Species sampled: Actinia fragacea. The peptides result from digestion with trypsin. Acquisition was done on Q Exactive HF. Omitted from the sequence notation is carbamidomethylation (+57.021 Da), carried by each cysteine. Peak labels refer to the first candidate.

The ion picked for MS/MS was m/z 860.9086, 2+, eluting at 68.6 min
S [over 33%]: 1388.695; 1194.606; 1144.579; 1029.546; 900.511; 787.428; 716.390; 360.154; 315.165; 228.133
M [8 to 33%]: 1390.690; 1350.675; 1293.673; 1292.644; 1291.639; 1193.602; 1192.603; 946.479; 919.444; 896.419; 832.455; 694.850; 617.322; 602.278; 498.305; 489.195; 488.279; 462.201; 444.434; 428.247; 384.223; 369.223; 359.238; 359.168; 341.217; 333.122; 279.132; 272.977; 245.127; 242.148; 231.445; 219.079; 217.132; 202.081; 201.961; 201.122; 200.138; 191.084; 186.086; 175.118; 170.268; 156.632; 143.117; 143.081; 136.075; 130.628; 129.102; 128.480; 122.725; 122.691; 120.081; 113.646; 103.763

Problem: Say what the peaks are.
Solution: 175.118 is y1 +R, 359.238 is y3 +AI, 488.279 is y4 +E, 617.322 is y5 +E, 716.390 is y6 +V, 787.428 is y7 +A, 900.511 is y8 +I, 1029.546 is y9 +E, 1144.579 is y10 +D, 1291.639 is y11 +F, 1388.695 is y12 +P, 694.850 is y12^2, 219.079 is b2 +SM, 333.122 is b3 +N, 191.084 is a2, 217.132 is internal PF-28, 245.127 is internal PF, 359.168 is internal NPF, 360.154 is internal PFD, 489.195 is internal PFDE, 602.278 is internal PFDEI, 120.081 is imm(F), 1292.644 is y11 13C

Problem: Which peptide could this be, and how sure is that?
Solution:
1) SMNPFDEIAVEEAIR - 90%

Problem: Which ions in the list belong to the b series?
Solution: b2 and b3.

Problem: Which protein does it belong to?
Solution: Electron transfer flavoprotein subunit beta (LOC116292106, A0A6P8HRF6, Actinia tenebrosa), residues 37 to 51.

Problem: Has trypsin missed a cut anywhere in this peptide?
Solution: No site was missed.